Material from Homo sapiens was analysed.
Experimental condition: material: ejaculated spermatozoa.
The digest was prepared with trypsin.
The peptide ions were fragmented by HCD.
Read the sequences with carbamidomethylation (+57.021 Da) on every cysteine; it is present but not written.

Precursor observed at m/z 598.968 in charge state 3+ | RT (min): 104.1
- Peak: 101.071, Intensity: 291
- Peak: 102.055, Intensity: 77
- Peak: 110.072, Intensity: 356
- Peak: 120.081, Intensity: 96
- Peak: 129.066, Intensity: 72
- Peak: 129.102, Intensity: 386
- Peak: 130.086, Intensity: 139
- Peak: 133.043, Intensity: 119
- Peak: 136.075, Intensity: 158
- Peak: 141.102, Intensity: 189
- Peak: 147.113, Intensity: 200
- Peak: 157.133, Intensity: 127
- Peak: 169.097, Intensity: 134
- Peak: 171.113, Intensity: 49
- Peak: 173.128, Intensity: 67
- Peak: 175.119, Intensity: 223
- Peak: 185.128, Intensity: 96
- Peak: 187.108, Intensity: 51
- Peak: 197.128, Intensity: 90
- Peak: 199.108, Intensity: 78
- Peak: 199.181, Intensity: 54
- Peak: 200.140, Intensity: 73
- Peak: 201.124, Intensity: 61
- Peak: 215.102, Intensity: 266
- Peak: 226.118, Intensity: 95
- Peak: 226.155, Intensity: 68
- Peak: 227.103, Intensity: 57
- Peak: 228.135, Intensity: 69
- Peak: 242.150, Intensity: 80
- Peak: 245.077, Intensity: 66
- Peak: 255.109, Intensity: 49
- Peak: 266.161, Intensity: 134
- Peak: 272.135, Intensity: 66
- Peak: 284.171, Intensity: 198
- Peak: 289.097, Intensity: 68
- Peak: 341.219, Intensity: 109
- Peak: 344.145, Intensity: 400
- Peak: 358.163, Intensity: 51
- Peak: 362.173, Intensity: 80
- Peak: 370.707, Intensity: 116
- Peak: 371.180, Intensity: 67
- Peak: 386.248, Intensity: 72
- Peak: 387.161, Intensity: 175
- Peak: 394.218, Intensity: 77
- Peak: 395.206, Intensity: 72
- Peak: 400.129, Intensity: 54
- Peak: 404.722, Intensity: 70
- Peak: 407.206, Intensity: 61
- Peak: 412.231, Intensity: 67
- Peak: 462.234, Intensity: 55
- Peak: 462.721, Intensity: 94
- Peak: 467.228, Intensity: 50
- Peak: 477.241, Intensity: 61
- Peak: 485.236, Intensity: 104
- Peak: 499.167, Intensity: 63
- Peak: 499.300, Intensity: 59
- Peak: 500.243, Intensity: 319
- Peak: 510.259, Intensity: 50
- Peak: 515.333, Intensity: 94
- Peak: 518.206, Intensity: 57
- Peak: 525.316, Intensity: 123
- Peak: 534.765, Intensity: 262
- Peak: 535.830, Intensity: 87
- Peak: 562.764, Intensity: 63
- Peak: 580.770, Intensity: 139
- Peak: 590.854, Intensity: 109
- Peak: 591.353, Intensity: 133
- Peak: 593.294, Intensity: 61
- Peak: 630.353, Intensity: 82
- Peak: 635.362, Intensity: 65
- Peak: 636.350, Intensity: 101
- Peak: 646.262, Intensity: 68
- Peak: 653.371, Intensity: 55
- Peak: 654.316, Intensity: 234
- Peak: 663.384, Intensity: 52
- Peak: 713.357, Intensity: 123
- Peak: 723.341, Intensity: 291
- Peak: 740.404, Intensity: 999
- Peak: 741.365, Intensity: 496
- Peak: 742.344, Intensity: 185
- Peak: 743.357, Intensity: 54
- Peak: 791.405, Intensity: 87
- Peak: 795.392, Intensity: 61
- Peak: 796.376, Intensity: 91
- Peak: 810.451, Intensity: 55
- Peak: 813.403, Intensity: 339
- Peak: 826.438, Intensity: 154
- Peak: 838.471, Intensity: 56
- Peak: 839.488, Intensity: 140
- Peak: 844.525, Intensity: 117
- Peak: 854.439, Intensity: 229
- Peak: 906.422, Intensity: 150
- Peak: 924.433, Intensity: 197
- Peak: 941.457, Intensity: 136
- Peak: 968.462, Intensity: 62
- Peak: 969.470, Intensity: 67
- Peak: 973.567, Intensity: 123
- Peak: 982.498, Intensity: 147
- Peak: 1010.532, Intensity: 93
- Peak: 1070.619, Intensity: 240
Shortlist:
1. DRDLPGSLQCQLQHK (99%)
Molecular formula: C74H123N25O25S | Matched intensity: 39% | Protein's organism: Homo sapiens | Residues the ladder does not order: D1-R2, P5-G6
Identified fragments: {"101.071": "imm Q", "110.072": "imm H", "129.102": "y1-H2O", "130.086": "y1-NH3", "133.043": "imm C(cam)", "147.113": "y1", "255.109": "b2-NH3", "266.161": "y2-H2O", "272.135": "b2", "284.171": "y2", "362.173": "b7-H2O++", "371.180": "b7++", "387.161": "b3", "394.218": "y3-H2O", "395.206": "y3-NH3", "407.206": "y6++", "412.231": "y3", "462.721": "y7-NH3++", "500.243": "b4", "525.316": "y4", "562.764": "b10-H2O++", "593.294": "parent-NH3+++", "636.350": "y5-NH3", "653.371": "y5", "654.316": "b6", "723.341": "b7-H2O", "796.376": "y6-NH3", "813.403": "y6", "826.438": "a8", "854.439": "b8", "924.433": "y7-NH3", "941.457": "y7", "982.498": "b9"}